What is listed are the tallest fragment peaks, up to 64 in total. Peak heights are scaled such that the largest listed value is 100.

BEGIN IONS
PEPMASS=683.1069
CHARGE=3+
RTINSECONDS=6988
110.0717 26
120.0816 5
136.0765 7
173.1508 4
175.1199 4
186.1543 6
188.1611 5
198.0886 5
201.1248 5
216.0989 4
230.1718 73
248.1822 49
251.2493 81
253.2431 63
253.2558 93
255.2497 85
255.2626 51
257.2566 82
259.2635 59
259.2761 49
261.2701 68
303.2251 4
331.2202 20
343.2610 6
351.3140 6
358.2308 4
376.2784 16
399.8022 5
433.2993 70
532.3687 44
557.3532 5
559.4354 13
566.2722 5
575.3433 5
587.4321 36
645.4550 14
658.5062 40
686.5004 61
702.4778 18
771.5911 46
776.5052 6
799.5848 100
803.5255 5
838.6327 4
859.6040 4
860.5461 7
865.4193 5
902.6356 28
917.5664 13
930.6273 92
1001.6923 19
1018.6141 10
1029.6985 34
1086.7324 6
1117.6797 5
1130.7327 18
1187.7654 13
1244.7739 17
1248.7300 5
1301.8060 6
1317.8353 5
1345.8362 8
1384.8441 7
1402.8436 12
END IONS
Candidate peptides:
#1 [TMT6plex]-K[TMT6plex]VIMVTGGTGLVGK[TMT6plex] | near certain
Modified residues: a TMT 6/10/11-plex tag on the N-terminus, a TMT 6/10/11-plex tag on K1 and a TMT 6/10/11-plex tag on K14
Chemical formula: C84[13C]12H170N19[15N]3O23S
Share of listed intensity explained: 47%
Bond coverage: 13 of 13
Protein: GDP-L-fucose synthase (MGAL_10B027456, A0A8B6CCQ1)
Observed mass: 2046.299 Da
Stretches of unproven order: none
Assignments:
198.0886: internal TGG-18
201.1248: internal VT
216.0989: internal TGG
230.1718: intact tag
376.2784: y1
433.2993: y2
532.3687: y3
559.4354: a1
587.4321: b1
645.4550: y4
658.5062: a2
686.5004: b2
702.4778: y5
771.5911: a3
799.5848: b3
803.5255: y6
860.5461: y7
902.6356: a4
917.5664: y8
930.6273: b4
1018.6141: y9
1029.6985: b5
1117.6797: y10
1187.7654: b7
1248.7300: y11
1317.8353: a9
1345.8362: b9
1384.8441: b10-18

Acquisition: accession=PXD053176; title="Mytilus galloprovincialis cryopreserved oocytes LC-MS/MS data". Species of origin: Mytilus galloprovincialis. Sample details: material: oocytes; multiplexed conditions: seawater control, DMSO 1.5 M, ethylene glycol 1.5 M, each cryoprotectant with flash freezing or monitored slow freezing; fraction: 8. The peptides result from digestion with trypsin. Mass spectrometer used: LTQ Orbitrap Elite.